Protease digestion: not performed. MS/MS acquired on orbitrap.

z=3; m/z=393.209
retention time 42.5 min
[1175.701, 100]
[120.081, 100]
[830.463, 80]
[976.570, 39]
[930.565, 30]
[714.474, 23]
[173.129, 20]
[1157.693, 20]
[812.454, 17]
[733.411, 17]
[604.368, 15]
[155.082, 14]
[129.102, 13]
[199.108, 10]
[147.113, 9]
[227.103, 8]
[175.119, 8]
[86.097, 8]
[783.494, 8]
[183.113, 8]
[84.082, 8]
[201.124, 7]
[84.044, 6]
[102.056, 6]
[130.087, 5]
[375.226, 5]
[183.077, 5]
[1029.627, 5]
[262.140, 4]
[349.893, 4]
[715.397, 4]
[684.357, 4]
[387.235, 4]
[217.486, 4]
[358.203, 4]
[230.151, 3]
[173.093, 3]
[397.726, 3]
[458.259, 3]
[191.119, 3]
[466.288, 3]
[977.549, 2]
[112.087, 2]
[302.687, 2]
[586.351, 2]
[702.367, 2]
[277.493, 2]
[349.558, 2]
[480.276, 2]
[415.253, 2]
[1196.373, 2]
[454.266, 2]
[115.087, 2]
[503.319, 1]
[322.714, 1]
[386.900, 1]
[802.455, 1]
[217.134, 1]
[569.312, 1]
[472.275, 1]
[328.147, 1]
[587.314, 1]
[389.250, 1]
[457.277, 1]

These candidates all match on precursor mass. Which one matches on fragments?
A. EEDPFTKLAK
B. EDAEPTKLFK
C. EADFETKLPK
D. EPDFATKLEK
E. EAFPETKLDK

Choose E, EAFPETKLDK. The matched b and y ions number 1 for A, 1 for B, 2 for C, 2 for D and 8 for E.

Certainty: 99%
Fragment ions: 147.113 is y1, 262.140 is y2, 375.226 is y3, 503.319 is y4, 604.368 is y5, 302.687 is y5 2+, 733.411 is y6, 830.463 is y7, 277.493 is y7 3+, 129.102 is y1-H2O, 130.087 is y1-NH3, 358.203 is y3-NH3, 586.351 is y5-H2O, 715.397 is y6-H2O, 812.454 is y7-H2O, 183.077 is b2-H2O, 102.056 is a1, 173.093 is a2, 199.108 is internal PE-CO, 227.103 is internal PE, 230.151 is internal TK, 458.259 is internal TKLD, 472.275 is internal ETKL, 684.357 is internal PETKLD, 84.044 is imm(E-H2O), 84.082 is imm(K-NH3), 86.097 is imm(L/I), 120.081 is imm(F)